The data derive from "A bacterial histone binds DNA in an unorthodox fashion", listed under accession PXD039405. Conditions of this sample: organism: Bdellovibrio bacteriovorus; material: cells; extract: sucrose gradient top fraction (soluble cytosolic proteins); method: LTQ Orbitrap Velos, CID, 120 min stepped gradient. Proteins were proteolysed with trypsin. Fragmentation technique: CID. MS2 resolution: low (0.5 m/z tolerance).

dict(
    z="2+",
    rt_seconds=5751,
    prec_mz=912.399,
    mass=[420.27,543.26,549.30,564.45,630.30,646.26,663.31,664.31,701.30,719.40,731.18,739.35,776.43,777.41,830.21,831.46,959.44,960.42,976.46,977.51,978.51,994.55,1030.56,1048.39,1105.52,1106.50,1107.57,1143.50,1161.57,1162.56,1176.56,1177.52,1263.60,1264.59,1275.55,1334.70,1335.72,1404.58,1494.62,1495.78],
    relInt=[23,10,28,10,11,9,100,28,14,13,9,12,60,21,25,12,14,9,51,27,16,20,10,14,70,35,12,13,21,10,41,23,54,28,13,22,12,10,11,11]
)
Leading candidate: VTEC[Carbamidomethyl]ASAEEALNEMNR
Match probability: 99%
Other contenders: none close
Molecular formula: C71H118N22O30S2; Theoretical neutral mass: 1822.7826 Da; Explained intensity: 82%; From protein: DNA-binding response regulator (B9G79_13520, A0A1Z3NDK5); Position in protein: 23-38
Ion assignments: 420.27 (y3); 543.26 (b5-H2O); 549.30 (y4); 630.30 (b6-H2O); 646.26 (y5-NH3); 663.31 (y5); 664.31 (y5 iso1); 701.30 (b7-H2O); 719.40 (b7); 776.43 (y6); 777.41 (y6 iso1); 959.44 (b9-H2O or y8-NH3); 976.46 (y8); 1048.39 (b10); 1105.52 (y9); 1106.50 (y9 iso1); 1143.50 (b11-H2O); 1161.57 (b11); 1162.56 (b11 iso1); 1176.56 (y10); 1177.52 (y10 iso1); 1263.60 (y11); 1264.59 (y11 iso1); 1275.55 (b12); 1334.70 (y12); 1335.72 (y12 iso1); 1404.58 (b13); 1494.62 (y13); 1495.78 (y13 iso1)